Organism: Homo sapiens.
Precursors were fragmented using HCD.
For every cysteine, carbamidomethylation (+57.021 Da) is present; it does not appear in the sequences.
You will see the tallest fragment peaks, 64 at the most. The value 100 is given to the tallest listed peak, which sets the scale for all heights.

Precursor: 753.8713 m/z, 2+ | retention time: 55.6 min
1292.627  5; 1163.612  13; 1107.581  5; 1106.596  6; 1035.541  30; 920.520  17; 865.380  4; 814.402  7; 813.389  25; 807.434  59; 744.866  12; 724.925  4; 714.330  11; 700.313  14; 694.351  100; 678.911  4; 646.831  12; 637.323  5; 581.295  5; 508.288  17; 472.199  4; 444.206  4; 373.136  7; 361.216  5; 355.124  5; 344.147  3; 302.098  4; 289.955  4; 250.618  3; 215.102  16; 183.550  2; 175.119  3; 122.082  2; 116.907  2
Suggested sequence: VDEGADLLGEFSVR (high, 99%)
Chemical formula: C65H103N17O24
Monoisotopic mass: 1505.7362 Da
Intensity explained: 87%
Organism: Homo sapiens
Stretches of unproven order: V1-D2, S12-V13
Peak annotations: 175.119: y1, 215.102: b2, 302.098: internal DEG, 344.147: b3, 361.216: y3, 373.136: internal DEGA, 444.206: a5, 472.199: b5, 508.288: y4, 637.323: y5, 646.831: y12++, 694.351: y6, 700.313: b7, 744.866: prec-H2O++, 807.434: y7, 813.389: b8, 920.520: y8, 1035.541: y9, 1106.596: y10, 1163.612: y11, 1292.627: y12